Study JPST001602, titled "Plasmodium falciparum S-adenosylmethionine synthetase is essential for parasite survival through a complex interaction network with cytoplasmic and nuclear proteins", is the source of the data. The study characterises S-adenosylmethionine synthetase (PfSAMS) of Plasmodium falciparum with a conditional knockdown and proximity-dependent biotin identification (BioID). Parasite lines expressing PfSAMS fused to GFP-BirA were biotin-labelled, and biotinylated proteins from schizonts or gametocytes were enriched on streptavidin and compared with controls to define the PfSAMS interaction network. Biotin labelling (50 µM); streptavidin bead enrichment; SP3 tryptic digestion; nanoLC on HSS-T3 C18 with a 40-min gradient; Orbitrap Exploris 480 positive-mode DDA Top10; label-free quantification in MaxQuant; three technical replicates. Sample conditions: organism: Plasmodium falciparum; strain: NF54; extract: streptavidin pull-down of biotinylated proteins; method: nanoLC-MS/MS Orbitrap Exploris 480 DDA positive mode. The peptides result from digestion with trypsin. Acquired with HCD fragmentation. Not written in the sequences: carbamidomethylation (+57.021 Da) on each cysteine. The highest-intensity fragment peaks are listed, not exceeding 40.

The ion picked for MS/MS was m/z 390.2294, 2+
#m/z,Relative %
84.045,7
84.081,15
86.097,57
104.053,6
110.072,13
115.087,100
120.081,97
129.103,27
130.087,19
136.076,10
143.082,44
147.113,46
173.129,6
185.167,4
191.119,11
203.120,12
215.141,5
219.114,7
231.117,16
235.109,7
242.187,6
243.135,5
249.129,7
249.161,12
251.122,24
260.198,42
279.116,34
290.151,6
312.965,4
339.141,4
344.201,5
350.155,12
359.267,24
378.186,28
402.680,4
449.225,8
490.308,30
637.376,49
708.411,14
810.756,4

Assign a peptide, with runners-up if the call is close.
AAFMVLK
Probability correct: 99%
Other possibilities: -

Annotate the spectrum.
84.081 -> imm K-NH3 | 86.097 -> imm L/I | 104.053 -> imm M | 115.087 -> a(2) | 120.081 -> imm F | 129.103 -> y(1)-H2O | 130.087 -> y(1)-NH3 | 143.082 -> b(2) | 147.113 -> y(1) | 191.119 -> internal AF-CO | 203.120 -> internal MV-CO | 219.114 -> internal AF | 231.117 -> internal MV | 242.187 -> y(2)-H2O | 251.122 -> internal FM-CO | 260.198 -> y(2) | 279.116 -> internal FM | 290.151 -> b(3) | 344.201 -> internal MVL | 350.155 -> internal AFM | 359.267 -> y(3) | 378.186 -> internal FMV | 449.225 -> internal AFMV | 490.308 -> y(4) | 637.376 -> y(5) | 708.411 -> y(6)

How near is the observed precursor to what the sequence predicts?
The error is +4.0 ppm relative to the theoretical m/z of 390.2278.

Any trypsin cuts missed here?
There are none.

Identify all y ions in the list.
y1, y2, y3, y4, y5 and y6.

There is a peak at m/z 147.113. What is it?
The peak at m/z 147.113 comes from y(1), that is, the last residue (K), charge 1+.